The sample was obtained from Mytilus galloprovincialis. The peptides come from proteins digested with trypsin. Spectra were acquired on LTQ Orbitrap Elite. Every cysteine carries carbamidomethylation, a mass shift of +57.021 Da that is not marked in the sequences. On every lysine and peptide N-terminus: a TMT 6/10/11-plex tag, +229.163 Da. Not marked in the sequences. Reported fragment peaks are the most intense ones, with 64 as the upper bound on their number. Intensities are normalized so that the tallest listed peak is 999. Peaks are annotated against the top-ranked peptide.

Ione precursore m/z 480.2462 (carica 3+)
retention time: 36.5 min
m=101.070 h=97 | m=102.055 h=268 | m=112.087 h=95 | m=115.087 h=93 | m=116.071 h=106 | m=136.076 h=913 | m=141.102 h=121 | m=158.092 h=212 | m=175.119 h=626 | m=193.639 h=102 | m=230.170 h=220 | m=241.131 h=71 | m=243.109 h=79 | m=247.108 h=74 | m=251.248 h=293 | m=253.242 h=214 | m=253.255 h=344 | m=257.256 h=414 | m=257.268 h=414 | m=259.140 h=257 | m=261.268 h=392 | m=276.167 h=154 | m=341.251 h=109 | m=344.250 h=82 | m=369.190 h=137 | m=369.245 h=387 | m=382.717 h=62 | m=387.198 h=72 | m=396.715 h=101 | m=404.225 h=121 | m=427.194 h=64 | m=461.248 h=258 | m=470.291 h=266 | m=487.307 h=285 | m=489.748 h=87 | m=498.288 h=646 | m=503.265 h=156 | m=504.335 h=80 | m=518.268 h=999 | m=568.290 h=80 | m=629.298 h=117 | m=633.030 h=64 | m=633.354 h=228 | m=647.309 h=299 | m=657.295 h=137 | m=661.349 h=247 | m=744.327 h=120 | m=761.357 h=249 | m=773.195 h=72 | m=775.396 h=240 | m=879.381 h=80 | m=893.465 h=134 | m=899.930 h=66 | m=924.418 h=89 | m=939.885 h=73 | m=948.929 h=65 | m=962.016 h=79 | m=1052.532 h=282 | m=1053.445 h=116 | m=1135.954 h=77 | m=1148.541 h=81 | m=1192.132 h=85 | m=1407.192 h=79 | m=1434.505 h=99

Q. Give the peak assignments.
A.
* 518.27 = y5
* 136.08 = imm Y
* 498.29 = b2-17
* 175.12 = y1
* 647.31 = y6
* 102.06 = imm E
* 461.25 = y4
* 259.14 = y2-17
* 761.36 = y7
* 661.35 = b3-17
* 775.40 = b4-17
* 230.17 = tag ion
* 158.09 = y1-17
* 276.17 = y2
* 404.23 = y3
* 744.33 = y7-17
* 629.30 = y6-18
* 193.64 = b1^2
* 396.72 = b4^2
* 101.07 = imm Q
* 112.09 = imm R-17
* 924.42 = y8
* 489.75 = b6^2
* 243.11 = internal-GGQ
* 387.20 = y3-17

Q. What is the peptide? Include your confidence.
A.
* REYNEGGQTR, probability 99%

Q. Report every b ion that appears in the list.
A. b1, b4 and b6.

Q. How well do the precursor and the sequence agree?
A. The error is +0.3 ppm relative to the theoretical m/z of 480.2461.